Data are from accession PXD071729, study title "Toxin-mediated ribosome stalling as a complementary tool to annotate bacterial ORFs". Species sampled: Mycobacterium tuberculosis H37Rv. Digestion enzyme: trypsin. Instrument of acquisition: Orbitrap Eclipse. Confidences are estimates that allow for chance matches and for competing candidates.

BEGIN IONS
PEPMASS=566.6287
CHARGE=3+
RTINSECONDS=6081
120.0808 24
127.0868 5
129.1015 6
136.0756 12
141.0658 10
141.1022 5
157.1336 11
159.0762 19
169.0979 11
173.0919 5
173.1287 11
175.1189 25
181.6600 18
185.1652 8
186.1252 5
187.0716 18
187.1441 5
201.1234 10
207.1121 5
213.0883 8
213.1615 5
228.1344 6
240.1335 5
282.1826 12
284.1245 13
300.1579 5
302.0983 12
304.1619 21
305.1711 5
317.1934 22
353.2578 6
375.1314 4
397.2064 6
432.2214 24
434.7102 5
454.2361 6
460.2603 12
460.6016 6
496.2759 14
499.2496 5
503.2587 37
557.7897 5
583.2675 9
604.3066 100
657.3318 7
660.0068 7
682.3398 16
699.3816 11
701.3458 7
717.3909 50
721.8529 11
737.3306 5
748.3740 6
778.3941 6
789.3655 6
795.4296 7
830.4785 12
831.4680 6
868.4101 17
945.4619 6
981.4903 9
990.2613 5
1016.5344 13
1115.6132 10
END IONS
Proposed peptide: GEDPALVDALLTADAAR, 99%
Chemical formula: C72H120N20O27 | Precursor mass error: +0.6 ppm | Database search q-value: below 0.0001 | Source protein: Serine--tRNA ligase (serS, P9WFT7) | Species: Mycobacterium tuberculosis | Observed mass: 1696.864 Da | Order taken from the database: G1-E2, P4-L6, D8-A9
Explained peaks: {"175.1189": "y1", "317.1934": "y3", "432.2214": "y4", "503.2587": "y5", "604.3066": "y6", "717.3909": "y7", "830.4785": "y8", "1016.5344": "y10", "1115.6132": "y11", "187.0716": "b2", "302.0983": "b3", "583.2675": "b6", "682.3398": "b7", "868.4101": "b9", "981.4903": "b10", "699.3816": "y7-H2O", "159.0762": "a2", "141.1022": "internal-PA-CO", "169.0979": "internal-PA", "173.0919": "internal-TA", "185.1652": "internal-LV-CO", "213.0883": "internal-DP", "213.1615": "internal-LV", "282.1826": "internal-PAL", "284.1245": "internal-DPA", "300.1579": "internal-DAL", "397.2064": "internal-DPAL", "496.2759": "internal-PALVD"}